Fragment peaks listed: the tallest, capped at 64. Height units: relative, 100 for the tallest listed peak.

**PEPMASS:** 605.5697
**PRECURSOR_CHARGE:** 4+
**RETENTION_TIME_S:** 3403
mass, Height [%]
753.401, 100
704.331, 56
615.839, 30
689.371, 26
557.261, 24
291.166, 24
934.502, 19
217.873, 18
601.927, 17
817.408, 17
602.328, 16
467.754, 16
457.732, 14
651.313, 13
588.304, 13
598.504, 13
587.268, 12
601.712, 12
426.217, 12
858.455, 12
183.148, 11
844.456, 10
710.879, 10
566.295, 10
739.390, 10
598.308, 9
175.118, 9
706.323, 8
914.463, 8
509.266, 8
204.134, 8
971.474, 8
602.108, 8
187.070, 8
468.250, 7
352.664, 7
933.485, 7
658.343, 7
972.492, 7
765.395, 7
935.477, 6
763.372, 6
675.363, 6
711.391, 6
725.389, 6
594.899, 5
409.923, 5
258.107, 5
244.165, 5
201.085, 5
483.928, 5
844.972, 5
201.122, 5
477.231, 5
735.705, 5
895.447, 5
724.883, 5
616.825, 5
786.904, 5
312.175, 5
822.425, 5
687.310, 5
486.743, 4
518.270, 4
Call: HRLEDGRGPLVFAGPIFMNHR (confident, 99%)
PTMs: none
Theoretical neutral mass: 2418.2491 Da
Precursor mass error: +0.2 ppm
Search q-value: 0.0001
From protein: E3 ubiquitin-protein ligase MYCBP2 (Mycbp2, Q7TPH6)
Organism: Mus musculus
Observed mass: 2418.250 Da
Order taken from the database: H1-D5, G6-L10
Peak identities:
b14^2+ 753.401
y5 704.331
b11^2+ 615.839
b12^2+ 689.371
y4 557.261
y6 817.408
y7^2+ 457.732
b5 651.313
y3 426.217
b16^2+ 858.455
b10^2+ 566.295
y1 175.118
y7 914.463
y8 971.474
y5^2+ 352.664
y17-H2O^2+ 933.485
b13^2+ iso1 725.389
b13^2+ 724.883
y2 312.175
y5-NH3 687.310
b4-H2O 518.270

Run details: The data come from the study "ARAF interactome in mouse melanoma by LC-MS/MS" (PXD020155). The sample material stems from Mus musculus. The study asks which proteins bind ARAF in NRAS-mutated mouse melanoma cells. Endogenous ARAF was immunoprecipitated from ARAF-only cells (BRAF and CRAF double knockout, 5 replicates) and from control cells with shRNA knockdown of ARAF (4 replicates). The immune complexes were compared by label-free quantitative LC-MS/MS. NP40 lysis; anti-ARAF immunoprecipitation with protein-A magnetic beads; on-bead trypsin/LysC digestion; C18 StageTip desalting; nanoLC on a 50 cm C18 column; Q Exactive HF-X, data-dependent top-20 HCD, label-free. Proteolytic enzyme: trypsin. Acquisition details: instrument Q Exactive HF-X, fragmentation HCD.